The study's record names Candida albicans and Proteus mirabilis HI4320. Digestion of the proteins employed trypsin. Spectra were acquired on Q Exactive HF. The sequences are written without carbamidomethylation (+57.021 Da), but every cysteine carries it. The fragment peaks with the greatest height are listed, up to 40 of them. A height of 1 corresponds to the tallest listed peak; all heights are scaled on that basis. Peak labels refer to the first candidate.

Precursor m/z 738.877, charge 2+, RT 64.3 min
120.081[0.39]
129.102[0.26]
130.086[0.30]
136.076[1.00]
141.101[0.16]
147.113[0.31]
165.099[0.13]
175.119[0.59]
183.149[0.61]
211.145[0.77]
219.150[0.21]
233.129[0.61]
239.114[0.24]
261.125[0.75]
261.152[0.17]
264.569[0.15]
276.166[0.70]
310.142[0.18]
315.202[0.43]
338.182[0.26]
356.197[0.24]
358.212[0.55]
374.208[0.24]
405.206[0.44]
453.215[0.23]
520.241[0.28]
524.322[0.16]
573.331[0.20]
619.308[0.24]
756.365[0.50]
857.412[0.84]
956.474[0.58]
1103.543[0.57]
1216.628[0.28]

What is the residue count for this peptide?
12 residues long.

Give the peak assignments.
y1 +R at 175.119; y2 +T at 276.166; y3 +E at 405.206; y4 +D at 520.241; y5 +V at 619.308; y6 +H at 756.365; y7 +T at 857.412; y8 +V at 956.474; y9 +F at 1103.543; y10 +L at 1216.628; b2 +YP at 261.125; b3 +L at 374.208; b3-H2O at 356.197; a2 at 233.129; internal PL-CO at 183.149; internal PL at 211.145; internal TH at 239.114; internal VTH at 338.182; internal PLF at 358.212; Imm-F at 120.081; Imm-Y at 136.076

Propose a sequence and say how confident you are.
  YPLFVTHVDETR: 0.99

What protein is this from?
NADH-quinone oxidoreductase (nuoG, B4EZC5, Proteus mirabilis), residues 430 to 441.

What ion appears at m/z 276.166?
The ion observed at m/z 276.166 is y2. It represents the last 2 residues (TR), charge 1+.

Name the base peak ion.
m/z 136.076: Imm-Y, the immonium ion of tyrosine.